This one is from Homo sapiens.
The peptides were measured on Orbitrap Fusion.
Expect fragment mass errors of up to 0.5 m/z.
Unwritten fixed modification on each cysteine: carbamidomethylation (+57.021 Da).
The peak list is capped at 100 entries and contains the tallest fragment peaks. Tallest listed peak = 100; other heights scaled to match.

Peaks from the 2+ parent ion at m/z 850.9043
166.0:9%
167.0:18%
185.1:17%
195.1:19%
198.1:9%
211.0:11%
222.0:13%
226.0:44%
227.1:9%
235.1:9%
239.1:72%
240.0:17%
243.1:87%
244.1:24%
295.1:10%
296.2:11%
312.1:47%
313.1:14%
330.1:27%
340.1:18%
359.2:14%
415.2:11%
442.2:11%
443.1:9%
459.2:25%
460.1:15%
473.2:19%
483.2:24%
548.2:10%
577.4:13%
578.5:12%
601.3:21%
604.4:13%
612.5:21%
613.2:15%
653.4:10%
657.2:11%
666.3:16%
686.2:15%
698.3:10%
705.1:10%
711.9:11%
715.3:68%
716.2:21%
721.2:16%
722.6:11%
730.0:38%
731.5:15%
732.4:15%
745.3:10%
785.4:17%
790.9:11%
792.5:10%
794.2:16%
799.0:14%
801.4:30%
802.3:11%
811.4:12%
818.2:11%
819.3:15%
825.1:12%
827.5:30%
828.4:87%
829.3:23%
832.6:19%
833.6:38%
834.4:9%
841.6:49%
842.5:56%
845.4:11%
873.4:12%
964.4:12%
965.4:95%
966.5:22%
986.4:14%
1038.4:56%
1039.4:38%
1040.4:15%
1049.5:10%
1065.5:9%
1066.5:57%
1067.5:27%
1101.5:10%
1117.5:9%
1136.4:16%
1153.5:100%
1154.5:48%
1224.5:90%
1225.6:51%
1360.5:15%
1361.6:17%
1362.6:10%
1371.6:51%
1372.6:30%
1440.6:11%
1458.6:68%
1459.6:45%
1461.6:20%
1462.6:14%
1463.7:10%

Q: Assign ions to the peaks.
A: 185.1 = y(1), 359.2 = y(3), 473.2 = y(4), 601.3 = y(5), 715.3 = y(6), 828.4 = y(7), 965.4 = y(8), 483.2 = y(8)++, 1066.5 = y(9), 1153.5 = y(10), 577.4 = y(10)++, 1224.5 = y(11), 1371.6 = y(12), 1458.6 = y(13), 730.0 = y(13)++, 243.1 = b(2), 330.1 = b(3), 548.2 = b(5), 873.4 = b(8), 986.4 = b(9), 167.0 = y(1)-H2O, 698.3 = y(6)-NH3, 1136.4 = y(10)-NH3, 1440.6 = y(13)-H2O, 226.0 = b(2)-NH3, 312.1 = b(3)-H2O, 459.2 = b(4)-H2O, 841.6 = precursor-H2O++, 716.2 = y(6) 13C, 829.3 = y(7) 13C, 966.5 = y(8) 13C, 1067.5 = y(9) 13C, 1154.5 = y(10) 13C, 1225.6 = y(11) 13C, 1372.6 = y(12) 13C, 1459.6 = y(13) 13C

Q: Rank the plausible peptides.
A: NQSFASTHLNQNSSR[+10.0083] (prob. 0.99)

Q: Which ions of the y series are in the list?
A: y1, y3, y4, y5, y6, y7, y8, y9, y10, y11, y12 and y13.

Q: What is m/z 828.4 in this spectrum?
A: The peak at m/z 828.4 is y(7): the last 7 residues (LNQNSSR), charge 1+.

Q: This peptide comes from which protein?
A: Kinesin-like protein KIF20A (KIF20A, O95235), residues 365 to 379.

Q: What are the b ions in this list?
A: b2, b3, b5, b8 and b9.